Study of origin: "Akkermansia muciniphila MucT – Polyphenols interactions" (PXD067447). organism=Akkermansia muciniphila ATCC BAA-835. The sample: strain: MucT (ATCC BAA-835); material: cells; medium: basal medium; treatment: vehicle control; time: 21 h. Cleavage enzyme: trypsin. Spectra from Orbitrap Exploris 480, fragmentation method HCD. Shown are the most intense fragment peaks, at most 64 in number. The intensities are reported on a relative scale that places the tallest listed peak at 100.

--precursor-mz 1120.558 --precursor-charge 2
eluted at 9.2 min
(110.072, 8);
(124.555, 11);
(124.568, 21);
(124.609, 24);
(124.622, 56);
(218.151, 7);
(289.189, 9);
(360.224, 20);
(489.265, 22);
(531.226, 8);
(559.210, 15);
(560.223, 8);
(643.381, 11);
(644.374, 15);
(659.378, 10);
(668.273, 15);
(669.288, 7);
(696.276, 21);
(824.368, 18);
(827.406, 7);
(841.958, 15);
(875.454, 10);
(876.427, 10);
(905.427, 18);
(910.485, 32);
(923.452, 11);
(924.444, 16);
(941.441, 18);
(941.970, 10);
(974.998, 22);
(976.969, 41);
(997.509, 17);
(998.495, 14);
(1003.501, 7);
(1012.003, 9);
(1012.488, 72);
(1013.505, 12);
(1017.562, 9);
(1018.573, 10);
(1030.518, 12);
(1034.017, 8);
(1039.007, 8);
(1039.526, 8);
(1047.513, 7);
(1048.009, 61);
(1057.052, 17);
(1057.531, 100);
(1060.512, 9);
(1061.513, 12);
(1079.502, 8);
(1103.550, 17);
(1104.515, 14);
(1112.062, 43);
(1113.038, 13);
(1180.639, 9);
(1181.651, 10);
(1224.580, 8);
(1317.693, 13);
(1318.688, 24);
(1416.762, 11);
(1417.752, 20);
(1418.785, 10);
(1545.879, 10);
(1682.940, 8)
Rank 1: YEEHHKVHYTKEAVEAAAK (near certain, 99%)
Formula: C100H150N28O31; Calculated mass: 2239.1022 Da; Intensity explained: 29%; Bonds covered: 13 of 18; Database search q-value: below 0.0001
Peak identities: 218.15 -> y(2), 289.19 -> y(3), 360.22 -> y(4), 489.27 -> y(5), 659.38 -> y(7), 1017.56 -> y(10), 1180.64 -> y(11), 1317.69 -> y(12), 1416.76 -> y(13), 1039.01 -> y(18)(2+), 559.21 -> b(4), 696.28 -> b(5), 824.37 -> b(6), 923.45 -> b(7), 1060.51 -> b(8), 876.43 -> b(14)(2+), 1012.00 -> b(17)(2+), 1047.51 -> b(18)(2+), 1030.52 -> y(18)-NH3(2+), 905.43 -> b(7)-H2O, 531.23 -> a(4), 1112.06 -> precursor-NH3(2+), 110.07 -> imm H, 1018.57 -> y(10) 13C, 1181.65 -> y(11) 13C